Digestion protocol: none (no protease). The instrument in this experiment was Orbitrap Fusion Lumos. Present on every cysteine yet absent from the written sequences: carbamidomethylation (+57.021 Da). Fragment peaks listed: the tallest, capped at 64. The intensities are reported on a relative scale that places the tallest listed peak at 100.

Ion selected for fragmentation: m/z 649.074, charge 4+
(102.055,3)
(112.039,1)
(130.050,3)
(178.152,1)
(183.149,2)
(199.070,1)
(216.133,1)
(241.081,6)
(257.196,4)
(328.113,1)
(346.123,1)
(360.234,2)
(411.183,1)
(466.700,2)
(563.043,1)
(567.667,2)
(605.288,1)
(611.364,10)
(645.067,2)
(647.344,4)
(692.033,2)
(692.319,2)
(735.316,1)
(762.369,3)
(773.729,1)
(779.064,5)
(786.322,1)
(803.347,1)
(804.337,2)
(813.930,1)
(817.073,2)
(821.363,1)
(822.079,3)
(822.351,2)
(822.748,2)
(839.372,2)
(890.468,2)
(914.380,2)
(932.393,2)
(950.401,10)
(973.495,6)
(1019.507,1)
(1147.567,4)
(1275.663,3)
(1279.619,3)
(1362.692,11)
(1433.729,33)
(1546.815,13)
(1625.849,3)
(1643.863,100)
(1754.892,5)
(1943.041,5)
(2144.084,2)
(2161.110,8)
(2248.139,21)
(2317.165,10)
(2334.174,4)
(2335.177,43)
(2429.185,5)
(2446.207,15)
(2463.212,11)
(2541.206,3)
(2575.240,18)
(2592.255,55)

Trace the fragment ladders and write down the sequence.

Precursor (4+) at m/z 649.074: neutral mass 2592.267 Da.

From a start of water plus a proton (19.018), the y ions read from the C-terminal end:
y(n) 360.234: +341.216 = unidentified residues
y(n) 647.344: +287.110 = perhaps T + W (order unknown)
y(n) 762.369: +115.025 = D
y(n) 890.468: +128.099 = K
y(n) 1019.507: +129.039 = E
y(n) 1147.567: +128.060 = Q
y(n) 1275.663: +128.096 = K
y(n) 1362.692: +87.029 = S
y(n) 1433.729: +71.037 = A
y(n) 1546.815: +113.086 = L/I
y(n) 1643.863: +97.048 = P
y(n) 2161.110: +517.247 = unidentified residues
y(n) 2248.139: +87.029 = S
y(n) 2335.177: +87.038 = S
Remaining mass between the last y ion and MH+: 258.10 = a gap consistent with E + E

From a start of one proton (1.007), the b ions read from the N-terminal end:
b1 130.050: +129.043 = a gap consistent with E
b3 346.123: +216.073 = perhaps D + T, or E + S (order unknown)
b(n) 735.316: +389.193 = unidentified residues
b(n) 822.351: +87.035 = S
b(n) 950.401: +128.050 = Q

Across the two ladders, b 130.050 to the complement of y 2335.177: 129.05 = E
Across the two ladders, b 735.316 to the complement of y 2161.110: 302.14 = unidentified residues

Result: <gap 129.043>ESS<gap 302.14>SQPLASKQEKD<gap 287.110><gap 341.216>, incomplete where a mass is shown. Each L may be isoleucine.

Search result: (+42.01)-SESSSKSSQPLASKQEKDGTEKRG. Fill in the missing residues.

(+42.01)-S accounts for the 129.043 gap (calc. 129.043).
SKS accounts for the 302.14 gap (calc. 302.159).
GTE accounts for the 287.110 gap (calc. 287.112).
KRG accounts for the 341.216 gap (calc. 341.218).
Peptide mass: 2592.263 Da (calculated).

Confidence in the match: secure, 99%
Fragment ions: 102.055 [a(1)] | 130.050 [b(1)] | 216.133 [internal SK] | 241.081 [b(2)-H2O] | 328.113 [b(3)-H2O] | 346.123 [b(3)] | 360.234 [y(3)] | 466.700 [b(9)-H2O 2+] | 647.344 [y(6)] | 692.033 [y(19) 3+] | 735.316 [b(7)] | 762.369 [y(7)] | 779.064 [y(22) 3+] | 804.337 [b(8)-H2O] | 813.930 [y(15)-NH3 2+] | 822.079 [y(23) 3+] | 822.351 [b(8)] | 890.468 [y(8)] | 932.393 [b(9)-H2O] | 950.401 [b(9)] | 973.495 [y(18) 2+] | 1019.507 [y(9)] | 1147.567 [y(10)] | 1275.663 [y(11)] | 1362.692 [y(12)] | 1433.729 [y(13)] | 1546.815 [y(14)] | 1625.849 [y(15)-H2O] | 1643.863 [y(15)] | 1754.892 [y(16)-NH3] | 2144.084 [y(20)-NH3] | 2161.110 [y(20)] | 2248.139 [y(21)] | 2317.165 [y(22)-H2O] | 2335.177 [y(22)] | 2446.207 [y(23)-H2O]